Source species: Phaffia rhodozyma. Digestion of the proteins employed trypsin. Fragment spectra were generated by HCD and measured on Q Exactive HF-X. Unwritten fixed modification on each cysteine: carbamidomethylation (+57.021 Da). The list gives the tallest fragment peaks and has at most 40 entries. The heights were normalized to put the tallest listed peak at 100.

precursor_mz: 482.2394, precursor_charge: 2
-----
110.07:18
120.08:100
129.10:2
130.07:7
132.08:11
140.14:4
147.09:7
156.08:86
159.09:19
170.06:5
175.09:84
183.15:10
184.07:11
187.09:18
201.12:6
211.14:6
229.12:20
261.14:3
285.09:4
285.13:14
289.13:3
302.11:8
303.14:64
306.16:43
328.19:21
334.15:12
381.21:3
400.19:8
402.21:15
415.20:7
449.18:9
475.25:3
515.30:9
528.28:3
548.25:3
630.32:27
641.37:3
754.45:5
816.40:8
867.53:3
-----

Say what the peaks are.
110.07 (immonium H); 120.08 (immonium F); 156.08 (y1); 159.09 (immonium W); 201.12 (internal DI-28); 229.12 (internal DI); 285.13 (y2-18); 302.11 (internal WD); 303.14 (y2); 306.16 (a2); 328.19 (internal DIV); 334.15 (b2); 402.21 (y3); 415.20 (internal WDI); 449.18 (b3); 475.25 (internal DIVF); 515.30 (y4); 630.32 (y5); 816.40 (y6)

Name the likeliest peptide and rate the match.
FWDIVFH, 0.99

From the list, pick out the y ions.
y1, y2, y3, y4, y5 and y6.

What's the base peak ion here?
m/z 120.08 is identified as immonium F, representing the immonium ion of phenylalanine.

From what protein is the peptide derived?
WD40 repeat stress protein/actin interacting protein (A0A0F7SWD4), residues 604 to 610.